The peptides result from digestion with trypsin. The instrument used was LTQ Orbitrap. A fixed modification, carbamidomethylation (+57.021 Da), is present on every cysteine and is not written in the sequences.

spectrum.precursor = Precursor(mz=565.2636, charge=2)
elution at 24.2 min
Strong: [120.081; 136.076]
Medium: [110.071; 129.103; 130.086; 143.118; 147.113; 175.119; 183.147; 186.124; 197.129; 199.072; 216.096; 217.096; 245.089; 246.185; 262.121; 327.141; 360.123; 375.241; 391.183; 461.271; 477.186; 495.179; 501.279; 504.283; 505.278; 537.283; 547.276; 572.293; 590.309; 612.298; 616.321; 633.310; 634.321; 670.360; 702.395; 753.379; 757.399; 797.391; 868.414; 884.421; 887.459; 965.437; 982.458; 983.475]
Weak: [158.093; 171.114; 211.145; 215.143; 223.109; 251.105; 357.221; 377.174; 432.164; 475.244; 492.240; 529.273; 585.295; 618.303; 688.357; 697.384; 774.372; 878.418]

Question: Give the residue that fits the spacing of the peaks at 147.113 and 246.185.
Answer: The interval measures 99.072 and matches valine (V), residue mass 99.068.

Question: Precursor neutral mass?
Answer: That works out to 1128.513 Da: (m/z − 1.00728) × 2.

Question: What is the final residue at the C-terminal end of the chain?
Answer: The residue is lysine (K).

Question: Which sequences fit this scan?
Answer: FNDYESQVK [0.99]

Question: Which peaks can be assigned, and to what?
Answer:
Imm-F	120.081
y1-H2O	129.103
y1-NH3	130.086
Imm-Y	136.076
y1	147.113
b2-NH3	245.089
y2	246.185
b2	262.121
y3-NH3	357.221
b3-NH3	360.123
y4	461.271
y5-H2O	572.293
y5	590.309
y6	753.379
y7	868.414
y8-NH3	965.437
y8	982.458

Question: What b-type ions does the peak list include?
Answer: b2.

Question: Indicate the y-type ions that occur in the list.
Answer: y1, y2, y4, y5, y6, y7 and y8.

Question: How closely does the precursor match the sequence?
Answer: Compared with the calculated m/z (565.2617), the error amounts to +3.4 ppm.